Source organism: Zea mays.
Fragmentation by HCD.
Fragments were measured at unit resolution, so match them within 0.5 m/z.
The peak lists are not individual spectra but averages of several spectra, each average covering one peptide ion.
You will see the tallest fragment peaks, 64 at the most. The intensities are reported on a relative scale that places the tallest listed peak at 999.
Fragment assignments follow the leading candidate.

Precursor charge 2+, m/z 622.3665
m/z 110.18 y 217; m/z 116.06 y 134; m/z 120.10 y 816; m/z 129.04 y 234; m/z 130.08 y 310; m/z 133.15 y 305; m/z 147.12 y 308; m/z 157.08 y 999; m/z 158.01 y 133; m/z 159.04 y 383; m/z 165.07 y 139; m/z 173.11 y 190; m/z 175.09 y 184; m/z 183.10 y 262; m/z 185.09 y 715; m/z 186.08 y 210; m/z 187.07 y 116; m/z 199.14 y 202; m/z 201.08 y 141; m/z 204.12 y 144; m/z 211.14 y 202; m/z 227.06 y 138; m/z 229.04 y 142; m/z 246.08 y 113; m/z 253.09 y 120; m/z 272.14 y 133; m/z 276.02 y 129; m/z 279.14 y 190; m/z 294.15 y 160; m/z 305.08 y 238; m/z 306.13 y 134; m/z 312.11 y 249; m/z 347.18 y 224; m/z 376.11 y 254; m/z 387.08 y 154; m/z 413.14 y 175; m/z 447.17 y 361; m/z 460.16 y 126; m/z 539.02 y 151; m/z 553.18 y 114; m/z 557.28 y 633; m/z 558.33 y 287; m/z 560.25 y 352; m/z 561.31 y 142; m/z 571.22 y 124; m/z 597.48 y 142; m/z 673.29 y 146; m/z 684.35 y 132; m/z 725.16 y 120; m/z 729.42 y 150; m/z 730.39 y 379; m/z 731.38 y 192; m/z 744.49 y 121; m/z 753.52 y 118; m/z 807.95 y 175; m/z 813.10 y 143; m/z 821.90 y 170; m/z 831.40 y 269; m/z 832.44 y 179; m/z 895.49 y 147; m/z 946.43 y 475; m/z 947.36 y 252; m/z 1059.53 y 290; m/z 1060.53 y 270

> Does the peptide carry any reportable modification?
No, none to report.

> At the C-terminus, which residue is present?
The residue is lysine (K).

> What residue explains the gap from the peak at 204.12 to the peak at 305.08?
Subtraction gives 100.96, which matches the residue mass of threonine (T) (101.05).

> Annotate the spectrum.
147.12 is y(1) | 204.12 is y(2) | 305.08 is y(3) | 376.11 is y(4) | 447.17 is y(5) | 560.25 is y(6) | 673.29 is y(7) | 730.39 is y(8) | 831.40 is y(9) | 946.43 is y(10) | 1059.53 is y(11) | 185.09 is b(2) | 413.14 is b(4) | 571.22 is b(6) | 684.35 is b(7) | 129.04 is y(1)-H2O | 553.18 is b(6)-H2O | 157.08 is a(2) | 561.31 is y(6) iso1 | 731.38 is y(8) iso1 | 832.44 is y(9) iso1 | 947.36 is y(10) iso1

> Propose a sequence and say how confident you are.
ALLDTGIIAATGK
ID confidence: 99%

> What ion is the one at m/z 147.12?
The peak at m/z 147.12 belongs to y(1), i.e. the last residue (K), charge 1+.

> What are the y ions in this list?
y1, y2, y3, y4, y5, y6, y7, y8, y9, y10 and y11.

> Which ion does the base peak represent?
Assignment for m/z 157.08: a(2), i.e. the first 2 residues (AL), charge 1+, minus CO.

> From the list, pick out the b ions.
b2, b4, b6 and b7.